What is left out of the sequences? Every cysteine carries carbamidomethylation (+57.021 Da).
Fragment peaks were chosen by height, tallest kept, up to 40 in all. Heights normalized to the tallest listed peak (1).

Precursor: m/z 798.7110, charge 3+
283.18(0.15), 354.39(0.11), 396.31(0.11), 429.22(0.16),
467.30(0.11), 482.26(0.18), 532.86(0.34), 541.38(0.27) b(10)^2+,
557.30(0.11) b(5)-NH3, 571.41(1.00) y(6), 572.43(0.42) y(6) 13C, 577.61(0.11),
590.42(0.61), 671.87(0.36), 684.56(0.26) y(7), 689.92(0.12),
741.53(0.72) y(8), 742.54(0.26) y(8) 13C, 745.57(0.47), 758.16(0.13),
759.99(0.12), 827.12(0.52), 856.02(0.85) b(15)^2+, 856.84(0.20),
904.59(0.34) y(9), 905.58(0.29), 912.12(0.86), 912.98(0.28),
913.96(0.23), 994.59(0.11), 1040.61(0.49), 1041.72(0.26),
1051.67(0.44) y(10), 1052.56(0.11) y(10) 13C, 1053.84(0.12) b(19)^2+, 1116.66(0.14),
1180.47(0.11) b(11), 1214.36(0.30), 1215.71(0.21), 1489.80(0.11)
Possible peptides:
1. DSHHPASSFN(deam)VYFYGIPQGAKA	65%
Observed mass: 2393.111 Da

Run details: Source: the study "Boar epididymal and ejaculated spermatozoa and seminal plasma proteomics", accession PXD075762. The analysed material came from Sus scrofa domesticus. Experimental condition: strain: Pietrain; material: ejaculated spermatozoa; health: mature fertile; fraction: gel band 16; extract: SDS extraction, SDS-PAGE in-gel tryptic digest. The digesting enzyme was trypsin. MS2 spectra: CID, acquired on LTQ Orbitrap Velos. The fragment scans are low resolution (about ±0.5 m/z).